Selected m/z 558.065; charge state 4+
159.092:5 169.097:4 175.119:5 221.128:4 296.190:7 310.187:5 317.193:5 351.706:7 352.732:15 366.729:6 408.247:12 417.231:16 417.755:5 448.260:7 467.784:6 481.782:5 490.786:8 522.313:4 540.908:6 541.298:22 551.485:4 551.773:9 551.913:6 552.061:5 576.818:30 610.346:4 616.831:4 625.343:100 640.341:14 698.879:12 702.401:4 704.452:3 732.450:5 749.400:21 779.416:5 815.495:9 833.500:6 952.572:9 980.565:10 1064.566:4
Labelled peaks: {"y1 +R": 175.119, "y3 +AA": 317.193, "y6 +PPE": 640.341, "y8(2+) +VR": 448.260, "y9(2+) +W": 541.298, "y10(2+) +A": 576.818, "y11(2+) +P": 625.343, "y11(3+)": 417.231, "y12(2+) +F": 698.879, "y13(2+) +T": 749.400, "b4": 522.313, "b5(2+) +P": 310.187, "b6 +L": 732.450, "b6(2+)": 366.729, "b7 +T": 833.500, "b8 +F": 980.565, "b8(2+)": 490.786, "y7-NH3": 779.416, "y9-NH3": 1064.566, "y11-NH3(2+)": 616.831, "b7-H2O": 815.495, "b7-H2O(2+)": 408.247, "b8-H2O(2+)": 481.782, "a6": 704.452, "a8": 952.572, "internal PA": 169.097, "internal PAWVR": 610.346, "imm W": 159.092}
Candidate: LHR(+28.03)SPLTFPAWVRPPEAAR - 0.85; something else - 0.15
Modified residues: dimethylation on R3
Theoretical neutral mass: 2228.2331 Da
Cleavages seen: 11 of 18
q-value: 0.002
Protein's organism: Homo sapiens
Order not fixed by the main ion series: L1-S4, V12-R13, P14-E16

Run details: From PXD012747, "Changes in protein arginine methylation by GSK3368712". Sample origin: Homo sapiens. Digestion enzyme: trypsin. Spectra were acquired by HCD fragmentation.